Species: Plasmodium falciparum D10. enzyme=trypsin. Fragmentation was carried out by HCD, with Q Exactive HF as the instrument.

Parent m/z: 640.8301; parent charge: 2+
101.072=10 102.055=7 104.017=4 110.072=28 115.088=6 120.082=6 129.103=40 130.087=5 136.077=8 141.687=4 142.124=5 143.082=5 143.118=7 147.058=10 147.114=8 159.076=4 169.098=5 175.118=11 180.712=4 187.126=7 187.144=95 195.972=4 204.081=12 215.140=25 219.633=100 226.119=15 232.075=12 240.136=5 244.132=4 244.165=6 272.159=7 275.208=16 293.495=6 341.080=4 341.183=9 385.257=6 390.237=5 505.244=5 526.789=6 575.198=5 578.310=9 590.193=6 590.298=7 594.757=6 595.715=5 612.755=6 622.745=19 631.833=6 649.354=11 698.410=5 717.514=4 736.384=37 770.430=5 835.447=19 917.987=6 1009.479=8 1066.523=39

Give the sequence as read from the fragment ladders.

The precursor m/z of 640.8301 at charge 2+ translates to a neutral mass of 1279.646 Da.

The y-ion series, read from the C-terminus, with a start of 19.018 (water plus a proton):
y1 147.114: +128.096 = K
y2 275.208: +128.094 = K
y3 390.237: +115.029 = D
y5 578.310: +188.073 = possibly G + M, or S + T
y6 649.354: +71.044 = A
y7 736.384: +87.030 = S
y8 835.447: +99.063 = V
y? 1009.479: +174.032 = a stretch of undetermined residues
Whole peptide (MH+) minus the last y ion: 271.17 = a stretch of undetermined residues

In the b series, reading runs from the N-terminus and begins at a proton (1.007):
b2 215.140: +214.133 = possibly L/I + T
b3 272.159: +57.019 = G

These steps get as far as <gap 214.133>G<gap 174.032>VSA<gap 188.073>DKK, leaving the gaps open.

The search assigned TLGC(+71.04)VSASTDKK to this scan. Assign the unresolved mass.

214.133 = TL (calculated 214.132)
174.032 = C(+71.04) (calculated 174.046)
188.073 = ST (calculated 188.080)
The whole peptide comes to 1279.644 Da, against 1279.646 measured.

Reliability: 90%
Ion assignments:
m/z 129.103: y1-H2O
m/z 130.087: y1-NH3
m/z 147.114: y1
m/z 159.076: int SA
m/z 187.144: a2
m/z 204.081: int GC(+71.04)-CO
m/z 215.140: b2
m/z 232.075: int GC(+71.04)
m/z 244.165: a3
m/z 272.159: b3
m/z 275.208: y2
m/z 390.237: y3
m/z 505.244: y9 2+
m/z 578.310: y5
m/z 590.298: y11 2+
m/z 631.833: p-H2O 2+
m/z 649.354: y6
m/z 736.384: y7
m/z 835.447: y8
m/z 1009.479: y9
m/z 1066.523: y10